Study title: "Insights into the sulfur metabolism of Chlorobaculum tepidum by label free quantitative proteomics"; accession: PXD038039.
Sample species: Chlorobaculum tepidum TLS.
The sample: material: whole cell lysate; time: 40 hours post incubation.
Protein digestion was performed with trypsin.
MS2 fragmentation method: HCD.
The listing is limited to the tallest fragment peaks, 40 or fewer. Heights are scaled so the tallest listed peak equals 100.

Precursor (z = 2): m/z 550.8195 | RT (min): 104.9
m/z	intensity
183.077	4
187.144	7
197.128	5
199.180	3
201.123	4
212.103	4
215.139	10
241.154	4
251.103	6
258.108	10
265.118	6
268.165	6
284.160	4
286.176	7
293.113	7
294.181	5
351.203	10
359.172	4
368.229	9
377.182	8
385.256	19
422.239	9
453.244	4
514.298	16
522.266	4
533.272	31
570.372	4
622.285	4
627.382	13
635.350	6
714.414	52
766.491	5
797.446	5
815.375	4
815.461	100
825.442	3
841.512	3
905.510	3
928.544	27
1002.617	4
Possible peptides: {"TAITSLEPLR": "99%"}
Mods: none; Molecular formula: C48H85N13O16; Precursor error: +0.7 ppm; Share of listed intensity explained: 63%; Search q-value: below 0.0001; Protein: Internalin-related protein (CT0836, Q8KE54); Neutral mass: 1099.624 Da
Ions assigned: 815.46 is y7, 714.41 is y6, 928.54 is y8, 385.26 is y3, 514.30 is y4, 627.38 is y5, 215.14 is int IT, 368.23 is y3-NH3, 286.18 is b3, 187.14 is int IT-CO, 268.17 is b3-H2O, 797.45 is y7-H2O, 197.13 is int IT-H2O, 201.12 is int SL